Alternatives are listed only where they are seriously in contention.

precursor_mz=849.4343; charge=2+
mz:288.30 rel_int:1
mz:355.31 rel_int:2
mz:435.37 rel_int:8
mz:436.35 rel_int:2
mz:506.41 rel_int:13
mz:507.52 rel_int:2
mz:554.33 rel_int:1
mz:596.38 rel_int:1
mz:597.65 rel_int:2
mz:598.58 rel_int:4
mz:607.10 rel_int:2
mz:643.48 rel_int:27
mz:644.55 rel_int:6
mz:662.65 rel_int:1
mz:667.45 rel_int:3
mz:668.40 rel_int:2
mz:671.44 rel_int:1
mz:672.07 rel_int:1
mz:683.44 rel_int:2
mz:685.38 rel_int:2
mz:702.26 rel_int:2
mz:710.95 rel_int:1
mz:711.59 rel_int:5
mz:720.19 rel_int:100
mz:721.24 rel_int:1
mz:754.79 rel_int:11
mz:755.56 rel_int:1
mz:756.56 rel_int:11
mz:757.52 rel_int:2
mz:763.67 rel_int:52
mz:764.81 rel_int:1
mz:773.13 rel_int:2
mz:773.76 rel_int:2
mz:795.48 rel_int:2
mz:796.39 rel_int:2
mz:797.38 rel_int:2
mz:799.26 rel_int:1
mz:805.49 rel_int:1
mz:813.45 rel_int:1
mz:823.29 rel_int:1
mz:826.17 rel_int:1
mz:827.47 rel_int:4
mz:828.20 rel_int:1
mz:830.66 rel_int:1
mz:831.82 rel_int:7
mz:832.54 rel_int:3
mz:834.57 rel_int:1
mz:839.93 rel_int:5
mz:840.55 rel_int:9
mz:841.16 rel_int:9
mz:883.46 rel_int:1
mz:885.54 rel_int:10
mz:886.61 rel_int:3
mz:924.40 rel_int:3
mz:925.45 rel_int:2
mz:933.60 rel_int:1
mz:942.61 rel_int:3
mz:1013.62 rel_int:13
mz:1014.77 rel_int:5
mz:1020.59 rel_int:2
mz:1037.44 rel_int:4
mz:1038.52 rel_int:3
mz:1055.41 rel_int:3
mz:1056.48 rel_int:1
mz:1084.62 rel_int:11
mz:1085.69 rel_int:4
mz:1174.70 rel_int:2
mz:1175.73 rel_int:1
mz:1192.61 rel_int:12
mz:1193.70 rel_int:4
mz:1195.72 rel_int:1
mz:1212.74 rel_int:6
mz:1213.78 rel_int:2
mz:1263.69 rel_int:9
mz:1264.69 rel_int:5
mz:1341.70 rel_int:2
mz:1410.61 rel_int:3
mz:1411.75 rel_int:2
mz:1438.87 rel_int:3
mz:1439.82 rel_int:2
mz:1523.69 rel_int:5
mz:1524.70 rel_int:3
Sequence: TASPEQAQEIHAFIR
Confidence in the match: 99%
Mods: none
Monoisotopic mass: 1696.8533 Da
Matched intensity: 78%
Cleavages seen: 12 of 14
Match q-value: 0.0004
Protein match: Triosephosphate isomerase (tpiA, Q8A0U2)
Position in protein: 177-191
Taxon: Bacteroides thetaiotaomicron
Stretches of unproven order: T1-A2, P4-E5
Ions assigned: 720.19: y12^2+, 763.67: y13^2+, 643.48: y5, 506.41: y4, 1013.62: y8, 1192.61: b11, 756.56: y6, 1084.62: y9, 885.54: y7, 840.55: parent-H2O^2+, 1263.69: b12, 435.37: y3, 1212.74: y10, 644.55: y5 isotope, 1523.69: b14, 1014.77: y8 isotope, 1264.69: b12 isotope, 1037.44: b10-H2O, 1085.69: y9 isotope, 1193.70: b11 isotope, 886.61: y7 isotope, 1524.70: b14 isotope, 1410.61: b13, 667.45: b7-H2O, 924.40: b9-H2O, 1438.87: y12, 942.61: b9, 796.39: b8-NH3, 607.10: y10^2+, 1213.78: y10 isotope, 1411.75: b13 isotope, 757.52: y6 isotope, 507.52: y4 isotope, 685.38: b7, 436.35: y3 isotope, 1439.82: y12 isotope, 288.30: y2, 813.45: b8

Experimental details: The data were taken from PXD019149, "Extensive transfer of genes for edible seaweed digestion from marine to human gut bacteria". Sampled organism(s): Bacteroides thetaiotaomicron. Recorded for this sample: strain: 3731. The digest was prepared with trypsin. Spectra were acquired by CID fragmentation; the instrument was LTQ Orbitrap Classic. Fragment masses are of low resolution, good to about 0.5 m/z.